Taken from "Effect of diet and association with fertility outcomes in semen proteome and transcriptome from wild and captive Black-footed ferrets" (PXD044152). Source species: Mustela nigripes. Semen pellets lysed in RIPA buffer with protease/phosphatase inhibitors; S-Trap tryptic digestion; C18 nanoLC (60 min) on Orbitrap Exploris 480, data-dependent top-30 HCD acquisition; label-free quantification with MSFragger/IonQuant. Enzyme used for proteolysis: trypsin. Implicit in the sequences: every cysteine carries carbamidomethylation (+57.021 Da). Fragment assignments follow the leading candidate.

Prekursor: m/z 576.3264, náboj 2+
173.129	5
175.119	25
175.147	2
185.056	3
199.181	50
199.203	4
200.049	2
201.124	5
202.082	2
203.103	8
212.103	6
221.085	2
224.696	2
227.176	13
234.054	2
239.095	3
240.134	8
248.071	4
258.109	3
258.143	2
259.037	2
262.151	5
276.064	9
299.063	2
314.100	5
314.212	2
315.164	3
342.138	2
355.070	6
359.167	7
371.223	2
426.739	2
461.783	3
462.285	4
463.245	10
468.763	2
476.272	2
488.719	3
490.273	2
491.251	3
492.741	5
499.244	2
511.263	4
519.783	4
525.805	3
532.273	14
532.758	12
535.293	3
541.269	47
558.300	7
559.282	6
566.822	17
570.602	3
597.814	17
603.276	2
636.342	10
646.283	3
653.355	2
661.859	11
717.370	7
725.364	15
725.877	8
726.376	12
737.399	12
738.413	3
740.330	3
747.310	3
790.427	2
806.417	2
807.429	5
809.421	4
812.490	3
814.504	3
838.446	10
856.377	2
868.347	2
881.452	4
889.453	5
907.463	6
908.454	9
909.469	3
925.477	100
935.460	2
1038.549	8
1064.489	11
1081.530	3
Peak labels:
y1+ +R 175.119
y4+ +MTK 535.293
y5+ +T 636.342
y6+ +T 737.399
y7+ +T 838.446
y8+ +S 925.477
y8++ 463.245
y9+ +I 1038.549
y9++ 519.783
b2+ +II 227.176
b3+ +S 314.212
y8-H2O+ 907.463
y8-NH3+ 908.454
y9-NH3++ 511.263
a2+ 199.181
int(IS-CO) 173.129
int(IS) 201.124
int(TT) 203.103
Proposed peptides:
1. IISTTTMTKR (0.99)
Modifications: none; Formula: C48H90N14O16S; Precursor mass error: +0.2 ppm; Backbone bonds with an ion: 7 of 9; Protein: Keratin 4 (KRT4, M3Y5M4); Observed mass: 1150.638 Da; Stretches of unproven order: M7-K9